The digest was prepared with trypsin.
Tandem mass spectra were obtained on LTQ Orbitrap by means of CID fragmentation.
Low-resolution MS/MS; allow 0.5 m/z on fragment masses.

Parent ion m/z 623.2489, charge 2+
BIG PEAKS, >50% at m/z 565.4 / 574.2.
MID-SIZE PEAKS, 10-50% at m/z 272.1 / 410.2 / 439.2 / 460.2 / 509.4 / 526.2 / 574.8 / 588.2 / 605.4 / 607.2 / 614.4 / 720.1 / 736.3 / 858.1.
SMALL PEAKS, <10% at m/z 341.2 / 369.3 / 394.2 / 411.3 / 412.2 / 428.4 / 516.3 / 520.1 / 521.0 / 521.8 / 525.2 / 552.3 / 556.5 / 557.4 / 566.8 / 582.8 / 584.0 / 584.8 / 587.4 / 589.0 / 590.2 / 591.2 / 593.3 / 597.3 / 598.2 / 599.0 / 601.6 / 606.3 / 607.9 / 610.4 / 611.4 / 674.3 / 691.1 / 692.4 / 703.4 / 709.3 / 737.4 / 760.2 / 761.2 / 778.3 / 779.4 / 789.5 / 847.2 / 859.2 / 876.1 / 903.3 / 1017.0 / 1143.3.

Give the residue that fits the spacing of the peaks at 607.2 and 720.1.
Spacing 112.9 -> leucine or isoleucine (L/I), residue mass 113.1.

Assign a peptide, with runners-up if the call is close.
LDNS[+79.9663]PISS[+79.9663]PR
How sure: confident, 98%

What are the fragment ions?
574.2 parent-H3PO4++, 736.3 y6, 614.4 parent-H2O++, 509.4 y8++, 272.1 y2, 526.2 y4, 439.2 y3, 460.2 y8-H3PO4++, 607.2 b5, 720.1 b6, 590.2 b5-NH3, 412.2 b4-H3PO4, 737.4 y6 iso1, 591.2 b5-NH3 iso1, 709.3 b7-H3PO4, 903.3 y7, 341.2 y3-H3PO4

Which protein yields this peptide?
Zinc finger, C3H1-type containing (Zfc3h1, B2RT41), residues 949 to 958.